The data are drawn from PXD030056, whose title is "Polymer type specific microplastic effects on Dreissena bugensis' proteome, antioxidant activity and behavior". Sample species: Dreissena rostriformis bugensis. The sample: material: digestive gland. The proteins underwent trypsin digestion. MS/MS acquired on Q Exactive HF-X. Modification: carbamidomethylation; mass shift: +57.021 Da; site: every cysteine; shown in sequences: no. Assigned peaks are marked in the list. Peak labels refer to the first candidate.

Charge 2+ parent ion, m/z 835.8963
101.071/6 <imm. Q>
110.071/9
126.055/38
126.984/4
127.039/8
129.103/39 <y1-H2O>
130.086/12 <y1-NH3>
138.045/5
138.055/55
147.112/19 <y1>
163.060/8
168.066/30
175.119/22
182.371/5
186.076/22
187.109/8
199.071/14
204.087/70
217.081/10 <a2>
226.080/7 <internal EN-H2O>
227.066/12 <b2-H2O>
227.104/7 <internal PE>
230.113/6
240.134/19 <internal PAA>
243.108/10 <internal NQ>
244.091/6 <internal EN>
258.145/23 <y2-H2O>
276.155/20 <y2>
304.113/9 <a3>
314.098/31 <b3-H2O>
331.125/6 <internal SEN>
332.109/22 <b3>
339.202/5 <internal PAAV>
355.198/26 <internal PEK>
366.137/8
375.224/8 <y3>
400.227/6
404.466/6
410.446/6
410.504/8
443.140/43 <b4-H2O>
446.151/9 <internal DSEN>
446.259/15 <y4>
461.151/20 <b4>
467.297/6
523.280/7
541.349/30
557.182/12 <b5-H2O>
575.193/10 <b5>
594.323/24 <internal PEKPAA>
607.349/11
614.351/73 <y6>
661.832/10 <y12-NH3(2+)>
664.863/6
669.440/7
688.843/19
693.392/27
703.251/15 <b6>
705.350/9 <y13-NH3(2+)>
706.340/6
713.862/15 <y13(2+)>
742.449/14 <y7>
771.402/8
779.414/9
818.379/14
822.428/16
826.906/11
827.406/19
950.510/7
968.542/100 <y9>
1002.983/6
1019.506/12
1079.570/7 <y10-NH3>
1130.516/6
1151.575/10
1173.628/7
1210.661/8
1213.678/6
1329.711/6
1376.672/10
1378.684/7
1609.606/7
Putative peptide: [Acetyl]-SDSENQPEKPAAVEK (confident)
Error: -0.9 ppm; Intensity explained: 52%; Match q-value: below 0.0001; Protein match: CSD domain-containing protein (DPMN_129478, A0A9D4K0K4); Residues: 2-16; Neutral mass: 1669.778 Da; Order not shown by the fragments: S1-D2, P7-E8, P10-A11